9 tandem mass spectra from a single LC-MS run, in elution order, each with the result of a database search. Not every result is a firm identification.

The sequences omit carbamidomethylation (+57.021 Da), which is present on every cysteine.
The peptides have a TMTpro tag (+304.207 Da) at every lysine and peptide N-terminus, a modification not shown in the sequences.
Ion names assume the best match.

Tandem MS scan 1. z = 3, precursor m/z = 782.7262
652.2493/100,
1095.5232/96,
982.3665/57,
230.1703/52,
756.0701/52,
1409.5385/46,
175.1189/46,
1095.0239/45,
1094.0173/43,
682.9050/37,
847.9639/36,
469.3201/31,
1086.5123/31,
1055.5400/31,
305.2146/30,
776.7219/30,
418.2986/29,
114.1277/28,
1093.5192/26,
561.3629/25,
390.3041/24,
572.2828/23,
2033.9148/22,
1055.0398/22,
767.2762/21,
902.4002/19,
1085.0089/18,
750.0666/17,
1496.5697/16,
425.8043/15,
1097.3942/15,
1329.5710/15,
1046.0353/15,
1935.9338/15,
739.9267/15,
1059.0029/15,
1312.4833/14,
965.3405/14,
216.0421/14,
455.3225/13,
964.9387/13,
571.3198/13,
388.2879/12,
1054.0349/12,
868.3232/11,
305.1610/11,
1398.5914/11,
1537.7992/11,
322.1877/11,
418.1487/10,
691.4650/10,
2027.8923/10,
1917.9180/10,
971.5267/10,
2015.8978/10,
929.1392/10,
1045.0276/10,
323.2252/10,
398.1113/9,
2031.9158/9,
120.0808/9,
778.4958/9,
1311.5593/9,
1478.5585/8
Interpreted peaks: 175.12 y1 +R; 322.19 y2 +F; 652.25 y4 +SY(ph); 767.28 y5 +D; 868.32 y6 +T; 982.37 y7 +N; 1097.39 y8 +D; 1312.48 y10 +SQ; 1409.54 y11 +P; 1496.57 y12 +S; 964.94 y13(2+) +K; 418.30 b1 +L; 425.80 b2(2+) +K; 469.32 b3(2+) +S; 561.36 b5(2+) +PS; 682.91 b7(2+) +QD; 739.93 b8(2+) +N; 847.96 b10(2+) +TD; 305.16 y2-NH3; 965.34 y7-NH3; 1478.56 y12-H2O; 390.30 a1; 750.07 p-H3PO4(3+); 776.72 p-H2O(3+); 120.08 imm. F; 216.04 imm. Y(ph); 305.21 intact tag
Likeliest peptide: LKSPSQDNTDSY(ph)FR
Probability correct: 99%

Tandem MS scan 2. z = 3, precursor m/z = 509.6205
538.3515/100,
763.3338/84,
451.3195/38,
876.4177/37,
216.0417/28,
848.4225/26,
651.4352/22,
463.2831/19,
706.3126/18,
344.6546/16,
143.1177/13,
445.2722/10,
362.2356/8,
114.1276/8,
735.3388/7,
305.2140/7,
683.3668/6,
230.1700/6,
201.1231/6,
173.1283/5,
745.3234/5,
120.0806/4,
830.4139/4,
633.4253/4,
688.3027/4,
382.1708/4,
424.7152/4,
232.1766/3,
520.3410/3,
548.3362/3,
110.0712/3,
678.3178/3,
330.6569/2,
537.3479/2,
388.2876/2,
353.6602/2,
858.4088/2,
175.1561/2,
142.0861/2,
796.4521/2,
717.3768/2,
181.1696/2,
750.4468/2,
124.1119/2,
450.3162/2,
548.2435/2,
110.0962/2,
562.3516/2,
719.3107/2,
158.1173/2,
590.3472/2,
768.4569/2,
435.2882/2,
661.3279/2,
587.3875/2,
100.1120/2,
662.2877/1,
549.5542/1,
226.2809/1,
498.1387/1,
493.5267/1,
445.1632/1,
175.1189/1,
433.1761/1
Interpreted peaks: 451.32 y1 +K; 538.35 y2 +S; 651.44 y3 +L; 362.24 b1 +G; 463.28 b2 +T; 706.31 b3 +Y(ph); 763.33 b4 +G; 876.42 b5 +I; 520.34 y2-H2O; 633.43 y3-H2O; 445.27 b2-H2O; 688.30 b3-H2O; 745.32 b4-H2O; 858.41 b5-H2O; 435.29 a2; 678.32 a3; 735.34 a4; 848.42 a5; 173.13 internal LS-CO; 201.12 internal LS; 216.04 imm. Y(ph); 305.21 intact tag
Likeliest peptide: GTY(ph)GILSK
Probability correct: 99%

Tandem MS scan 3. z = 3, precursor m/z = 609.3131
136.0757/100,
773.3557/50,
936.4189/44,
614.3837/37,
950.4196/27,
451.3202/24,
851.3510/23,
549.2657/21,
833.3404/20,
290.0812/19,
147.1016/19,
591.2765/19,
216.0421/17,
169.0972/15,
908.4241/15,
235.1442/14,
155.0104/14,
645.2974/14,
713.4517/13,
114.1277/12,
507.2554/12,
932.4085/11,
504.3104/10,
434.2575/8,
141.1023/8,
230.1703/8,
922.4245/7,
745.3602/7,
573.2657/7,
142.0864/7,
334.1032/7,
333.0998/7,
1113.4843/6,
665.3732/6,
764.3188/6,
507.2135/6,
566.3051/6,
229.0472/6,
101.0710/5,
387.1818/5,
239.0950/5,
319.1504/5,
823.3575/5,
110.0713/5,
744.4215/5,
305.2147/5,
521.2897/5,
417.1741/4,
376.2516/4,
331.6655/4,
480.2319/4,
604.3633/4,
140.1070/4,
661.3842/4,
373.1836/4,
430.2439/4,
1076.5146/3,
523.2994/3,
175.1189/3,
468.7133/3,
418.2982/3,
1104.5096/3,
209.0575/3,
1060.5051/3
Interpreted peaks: 451.32 y1 +K; 614.38 y2 +Y; 713.45 y3 +V; 434.26 b1 +E; 521.29 b2 +S; 764.32 b3 +Y(ph); 851.35 b4 +S; 950.42 b5 +V; 1113.48 b6 +Y; 430.24 y4-NH3(2+); 523.30 y6-NH3(2+); 833.34 b4-H2O; 932.41 b5-H2O; 823.36 a4; 922.42 a5; 136.08 imm. Y; 216.04 imm. Y(ph); 305.21 intact tag
Likeliest peptide: ESY(ph)SVYVYK
Probability correct: 99%

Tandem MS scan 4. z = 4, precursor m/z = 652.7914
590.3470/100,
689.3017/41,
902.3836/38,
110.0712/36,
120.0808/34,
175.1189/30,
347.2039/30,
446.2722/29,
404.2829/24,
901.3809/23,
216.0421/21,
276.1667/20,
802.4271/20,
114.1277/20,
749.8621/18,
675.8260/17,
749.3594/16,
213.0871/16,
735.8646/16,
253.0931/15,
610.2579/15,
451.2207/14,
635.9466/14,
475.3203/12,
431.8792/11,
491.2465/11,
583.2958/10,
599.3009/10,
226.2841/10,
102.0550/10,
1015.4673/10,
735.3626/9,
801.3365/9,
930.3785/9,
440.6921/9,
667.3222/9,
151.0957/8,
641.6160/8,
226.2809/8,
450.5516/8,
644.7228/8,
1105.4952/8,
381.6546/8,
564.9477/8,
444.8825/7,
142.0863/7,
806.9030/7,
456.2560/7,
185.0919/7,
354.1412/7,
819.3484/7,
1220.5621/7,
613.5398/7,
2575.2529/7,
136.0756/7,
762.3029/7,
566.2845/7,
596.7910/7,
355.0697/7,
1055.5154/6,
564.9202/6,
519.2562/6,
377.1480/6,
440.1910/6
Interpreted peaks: 175.12 y1 +R; 276.17 y2 +T; 347.20 y3 +A; 446.27 y4 +V; 689.30 y5 +Y(ph); 404.28 b1 +V; 475.32 b2 +A; 590.35 b3 +D; 802.43 b5 +PD; 450.55 b10(3+); 901.38 y7-H3PO4; 185.09 internal DP-CO; 213.09 internal DP; 253.09 internal DH; 354.14 internal DHT; 102.06 imm. E; 110.07 imm. H; 120.08 imm. F; 136.08 imm. Y; 216.04 imm. Y(ph)
Likeliest peptide: VADPDHDHTGFLT(ph)EY(ph)VATR
Probability correct: 80%
Also possible: VADPDHDHT(ph)GFLTEY(ph)VATR, probability 15%

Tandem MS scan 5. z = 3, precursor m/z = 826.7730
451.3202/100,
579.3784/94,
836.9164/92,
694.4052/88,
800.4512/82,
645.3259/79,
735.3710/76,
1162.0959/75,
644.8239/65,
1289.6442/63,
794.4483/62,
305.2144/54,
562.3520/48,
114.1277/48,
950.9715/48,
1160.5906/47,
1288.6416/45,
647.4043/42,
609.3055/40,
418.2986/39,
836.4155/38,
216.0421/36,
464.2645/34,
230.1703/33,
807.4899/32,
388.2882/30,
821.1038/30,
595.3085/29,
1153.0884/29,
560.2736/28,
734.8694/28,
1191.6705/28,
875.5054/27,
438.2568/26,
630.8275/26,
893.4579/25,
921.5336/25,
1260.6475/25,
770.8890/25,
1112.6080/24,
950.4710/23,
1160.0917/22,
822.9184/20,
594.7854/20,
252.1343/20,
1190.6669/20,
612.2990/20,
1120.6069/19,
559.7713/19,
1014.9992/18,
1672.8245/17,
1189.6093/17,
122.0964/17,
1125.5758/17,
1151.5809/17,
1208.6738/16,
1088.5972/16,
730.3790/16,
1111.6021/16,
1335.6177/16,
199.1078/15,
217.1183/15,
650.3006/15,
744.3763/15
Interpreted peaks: 451.32 y1 +K; 579.38 y2 +Q; 694.41 y3 +D; 807.49 y4 +L; 921.53 y5 +N; 1190.67 y8 +PTA; 418.30 b1 +I; 875.51 b4 +WRD; 438.26 b4(2+); 559.77 b5(2+) +Y(ph); 609.31 b6(2+) +V; 1288.64 b7 +A; 644.82 b7(2+); 836.42 b11(2+); 950.47 b13(2+) +LD; 562.35 y2-NH3; 734.87 b9-H2O(2+); 1260.65 a7; 821.10 p-NH3(3+); 612.30 internal PTANLD; 216.04 imm. Y(ph); 305.21 intact tag; 645.33 b7(2+)+i; 950.97 b13(2+)+i; 1191.67 y8+i; 1289.64 b7+i
Likeliest peptide: IWRDY(ph)VAPTANLDQK
Probability correct: 99%

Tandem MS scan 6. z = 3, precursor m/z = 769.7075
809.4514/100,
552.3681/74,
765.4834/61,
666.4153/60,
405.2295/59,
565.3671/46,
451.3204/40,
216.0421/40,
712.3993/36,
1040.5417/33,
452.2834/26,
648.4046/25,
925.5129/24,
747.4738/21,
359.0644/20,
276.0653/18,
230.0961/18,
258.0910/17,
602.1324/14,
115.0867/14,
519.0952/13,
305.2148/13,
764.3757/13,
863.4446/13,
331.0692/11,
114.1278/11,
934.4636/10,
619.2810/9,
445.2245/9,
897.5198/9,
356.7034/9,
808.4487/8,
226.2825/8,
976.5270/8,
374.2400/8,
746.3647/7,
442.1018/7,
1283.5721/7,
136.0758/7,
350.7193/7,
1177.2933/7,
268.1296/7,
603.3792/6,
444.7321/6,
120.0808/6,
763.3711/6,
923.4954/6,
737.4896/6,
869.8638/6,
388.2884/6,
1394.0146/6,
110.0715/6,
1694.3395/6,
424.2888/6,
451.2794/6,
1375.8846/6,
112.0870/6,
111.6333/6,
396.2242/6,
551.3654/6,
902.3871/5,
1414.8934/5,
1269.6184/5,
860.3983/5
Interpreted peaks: 451.32 y1 +K; 552.37 y2 +T; 712.40 y3 +C; 356.70 y3(2+); 809.45 y4 +P; 405.23 y4(2+); 923.50 y5 +N; 619.28 y12(3+); 452.28 b1 +F; 565.37 b2 +I; 666.42 b3 +T; 765.48 b4 +V; 925.51 b5 +C; 1040.54 b6 +D; 1283.57 b7 +Y(ph); 396.22 y4-H2O(2+); 648.40 b3-H2O; 747.47 b4-H2O; 424.29 a1; 737.49 a4; 897.52 a5; 230.10 internal PC-CO; 258.09 internal PC; 276.07 internal CD; 331.07 internal DY(ph)-CO; 359.06 internal DY(ph); 519.10 internal CDY(ph); 120.08 imm. F; 136.08 imm. Y; 216.04 imm. Y(ph); 305.21 intact tag
Likeliest peptide: FITVCDY(ph)TNPCTK
Probability correct: 95%

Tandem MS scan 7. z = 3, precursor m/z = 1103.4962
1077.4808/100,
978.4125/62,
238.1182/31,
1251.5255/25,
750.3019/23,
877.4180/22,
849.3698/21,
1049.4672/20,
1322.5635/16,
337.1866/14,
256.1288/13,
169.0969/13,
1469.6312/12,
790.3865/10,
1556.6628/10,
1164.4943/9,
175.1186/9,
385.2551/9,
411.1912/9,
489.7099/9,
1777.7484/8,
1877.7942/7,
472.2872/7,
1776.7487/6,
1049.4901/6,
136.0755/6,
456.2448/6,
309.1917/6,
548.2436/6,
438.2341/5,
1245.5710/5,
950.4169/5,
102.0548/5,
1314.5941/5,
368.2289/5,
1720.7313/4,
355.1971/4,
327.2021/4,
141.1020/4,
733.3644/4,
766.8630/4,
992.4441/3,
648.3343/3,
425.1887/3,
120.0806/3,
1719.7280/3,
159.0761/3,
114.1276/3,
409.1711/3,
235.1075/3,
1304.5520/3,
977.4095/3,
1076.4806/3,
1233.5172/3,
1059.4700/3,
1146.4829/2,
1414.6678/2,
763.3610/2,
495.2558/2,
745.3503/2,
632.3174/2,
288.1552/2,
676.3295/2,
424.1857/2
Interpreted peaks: 175.12 y1 +R; 385.26 y3 +PL; 472.29 y4 +S; 632.32 y5 +C; 733.36 y6 +T; 790.39 y7 +G; 877.42 y8 +S; 992.44 y9 +D; 1049.47 y10 +G; 1164.49 y11 +D; 1251.53 y12 +S; 1322.56 y13 +A; 1469.63 y14 +F; 1556.66 y15 +S; 1719.73 y16 +Y; 1776.75 y17 +G; 1877.79 y18 +T; 548.24 b1 +Y(ph); 750.30 b3 +SD; 849.37 b4 +V; 978.41 b5 +E; 1077.48 b6 +V; 1245.57 b8 +PA; 368.23 y3-NH3; 1146.48 y11-H2O; 1233.52 y12-H2O; 1304.55 y13-H2O; 1059.47 b6-H2O; 1314.59 b9-H2O; 950.42 a5; 1049.49 a6; 141.10 internal PA-CO; 159.08 internal AS; 169.10 internal PA; 235.11 internal SF; 238.12 internal PAS-H2O; 256.13 internal PAS; 288.16 internal SVT; 355.20 internal VPAS; 409.17 internal TGYS; 456.24 internal PASVT; 102.05 imm. E; 120.08 imm. F; 136.08 imm. Y; 1720.73 y16+i; 1777.75 y17+i
Likeliest peptide: Y(ph)SDVEVPASVTGYSFASDGDSGTCSPLR
Probability correct: 99%

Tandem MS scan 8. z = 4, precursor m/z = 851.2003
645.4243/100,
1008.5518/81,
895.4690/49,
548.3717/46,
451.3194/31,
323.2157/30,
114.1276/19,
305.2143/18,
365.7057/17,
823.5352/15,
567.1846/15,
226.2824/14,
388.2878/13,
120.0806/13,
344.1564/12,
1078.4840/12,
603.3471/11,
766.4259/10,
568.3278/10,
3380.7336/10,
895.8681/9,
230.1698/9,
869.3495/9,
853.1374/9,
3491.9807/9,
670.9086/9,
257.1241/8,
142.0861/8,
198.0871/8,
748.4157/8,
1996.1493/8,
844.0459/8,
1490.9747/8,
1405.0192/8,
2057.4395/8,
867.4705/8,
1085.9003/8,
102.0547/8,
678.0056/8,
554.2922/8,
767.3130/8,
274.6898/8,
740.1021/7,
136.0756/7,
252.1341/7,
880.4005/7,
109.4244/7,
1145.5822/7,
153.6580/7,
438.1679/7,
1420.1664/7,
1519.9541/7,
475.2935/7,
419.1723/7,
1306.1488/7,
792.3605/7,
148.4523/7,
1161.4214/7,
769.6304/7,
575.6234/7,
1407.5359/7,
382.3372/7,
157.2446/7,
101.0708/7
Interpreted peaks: 451.32 y1 +K; 548.37 y2 +P; 274.69 y2(2+); 645.42 y3 +P; 323.22 y3(2+); 766.43 b5; 895.47 b6 +E; 1008.55 b7 +L; 748.42 b5-H2O; 867.47 a6; 257.12 internal QQ; 344.16 internal SQQ; 554.29 internal PLSQQ; 567.18 internal PPEY(ph); 101.07 imm. Q; 102.05 imm. E; 136.08 imm. Y; 305.21 intact tag
Likeliest peptide: ATSTTELPPEY(ph)LTSPLSQQSQLPPK
Probability correct: 75%
Also possible: ATSTTELPPEYLTS(ph)PLSQQSQLPPK, probability 5%

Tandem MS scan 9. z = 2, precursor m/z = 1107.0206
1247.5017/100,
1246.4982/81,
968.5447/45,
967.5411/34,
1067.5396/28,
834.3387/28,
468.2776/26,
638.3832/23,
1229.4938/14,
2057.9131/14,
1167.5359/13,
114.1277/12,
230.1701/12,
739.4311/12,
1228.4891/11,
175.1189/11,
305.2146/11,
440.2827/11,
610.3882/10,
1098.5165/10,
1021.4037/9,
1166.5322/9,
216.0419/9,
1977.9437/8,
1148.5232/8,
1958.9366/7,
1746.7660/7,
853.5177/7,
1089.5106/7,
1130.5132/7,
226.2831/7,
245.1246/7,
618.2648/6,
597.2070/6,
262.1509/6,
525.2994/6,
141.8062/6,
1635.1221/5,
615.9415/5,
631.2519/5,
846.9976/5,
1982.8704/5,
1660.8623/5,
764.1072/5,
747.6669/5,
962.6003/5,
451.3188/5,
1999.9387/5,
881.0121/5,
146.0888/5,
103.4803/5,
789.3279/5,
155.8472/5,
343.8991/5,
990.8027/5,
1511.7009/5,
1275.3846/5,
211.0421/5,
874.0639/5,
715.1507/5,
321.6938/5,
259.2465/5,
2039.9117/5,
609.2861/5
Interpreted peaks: 175.12 y1 +R; 262.15 y2 +S; 618.26 y4 +Y(ph)L; 834.34 y6 +SE; 1246.50 y10; 468.28 b1 +Y; 525.30 b2 +G; 638.38 b3 +L; 739.43 b4 +T; 967.54 b6 +LD; 245.12 y2-NH3; 1228.49 y10-H2O; 440.28 a1; 610.39 a3; 1098.52 p-NH3(2+); 216.04 imm. Y(ph); 305.21 intact tag; 1229.49 y10-H2O+i; 1247.50 y10+i
Likeliest peptide: YGLTLDPEADSEY(ph)LSR
Probability correct: 99%

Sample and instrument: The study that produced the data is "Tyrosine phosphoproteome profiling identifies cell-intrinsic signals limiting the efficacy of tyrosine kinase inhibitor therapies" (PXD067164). The analysed material came from Homo sapiens. The sample: material: cultured cancer cells; medium: RPMI-1640 with 10% FBS; extract: phosphotyrosine peptide immunoprecipitation then Fe-NTA enrichment. The protein sample was treated with trypsin for digestion. Spectra from Orbitrap Exploris 480, fragmentation method HCD.